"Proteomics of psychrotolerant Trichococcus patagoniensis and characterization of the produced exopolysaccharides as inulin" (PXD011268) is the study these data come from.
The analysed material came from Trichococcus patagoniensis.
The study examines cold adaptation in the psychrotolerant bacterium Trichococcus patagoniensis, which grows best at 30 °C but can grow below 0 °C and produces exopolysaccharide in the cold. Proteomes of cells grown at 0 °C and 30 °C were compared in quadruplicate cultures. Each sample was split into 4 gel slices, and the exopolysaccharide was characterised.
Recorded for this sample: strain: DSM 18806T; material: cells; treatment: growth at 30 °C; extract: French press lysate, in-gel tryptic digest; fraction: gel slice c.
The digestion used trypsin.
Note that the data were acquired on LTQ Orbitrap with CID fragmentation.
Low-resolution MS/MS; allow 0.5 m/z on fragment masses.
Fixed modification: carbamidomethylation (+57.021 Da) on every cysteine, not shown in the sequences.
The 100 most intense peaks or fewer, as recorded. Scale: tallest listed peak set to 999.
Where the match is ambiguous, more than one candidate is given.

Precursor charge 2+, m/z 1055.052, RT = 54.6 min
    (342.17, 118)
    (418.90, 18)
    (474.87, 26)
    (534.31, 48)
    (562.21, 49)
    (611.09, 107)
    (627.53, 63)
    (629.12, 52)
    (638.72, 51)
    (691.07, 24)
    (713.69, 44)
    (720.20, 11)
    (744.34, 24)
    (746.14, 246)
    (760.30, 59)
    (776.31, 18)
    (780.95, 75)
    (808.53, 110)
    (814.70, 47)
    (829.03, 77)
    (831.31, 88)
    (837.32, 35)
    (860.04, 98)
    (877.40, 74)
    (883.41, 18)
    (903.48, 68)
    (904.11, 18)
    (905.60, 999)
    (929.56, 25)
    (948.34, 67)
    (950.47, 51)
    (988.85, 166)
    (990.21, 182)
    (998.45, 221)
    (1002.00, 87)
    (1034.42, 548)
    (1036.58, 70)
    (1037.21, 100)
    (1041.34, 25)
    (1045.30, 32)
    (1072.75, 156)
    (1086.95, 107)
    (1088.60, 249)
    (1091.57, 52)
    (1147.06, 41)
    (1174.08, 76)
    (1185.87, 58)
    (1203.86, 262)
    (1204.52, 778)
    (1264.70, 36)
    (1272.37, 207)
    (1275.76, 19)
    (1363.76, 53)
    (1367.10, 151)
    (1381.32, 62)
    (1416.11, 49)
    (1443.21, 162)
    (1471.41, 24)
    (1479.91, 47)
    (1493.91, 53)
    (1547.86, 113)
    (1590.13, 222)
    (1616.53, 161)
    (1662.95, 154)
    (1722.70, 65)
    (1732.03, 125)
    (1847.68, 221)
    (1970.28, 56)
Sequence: YGIIDIASELEPGLYNVSR
Conf.: 99%
Monoisotopic mass: 2108.0790 Da
Intensity explained: 44%
Backbone bonds with an ion: 8 of 18
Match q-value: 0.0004
Protein: UTP--glucose-1-phosphate uridylyltransferase (C8U37_10254, A0A2T5IQ49)
Taxon: Trichococcus patagoniensis
Precursor neutral mass: 2108.089 Da
Residues whose order the peaks leave open: Y1-I4, I6-A7, E9-L10, G13-V17, S18-R19
Assigned peaks: a5 (534.31), b5 (562.21), y11(2+) (638.72), b7 (746.14), y7 (808.53), y8 (905.60), y9 (1034.42), b11 (1204.52), y12 (1363.76), y14 (1547.86), y15 (1662.95), b16-NH3 (1732.03), b17 (1847.68)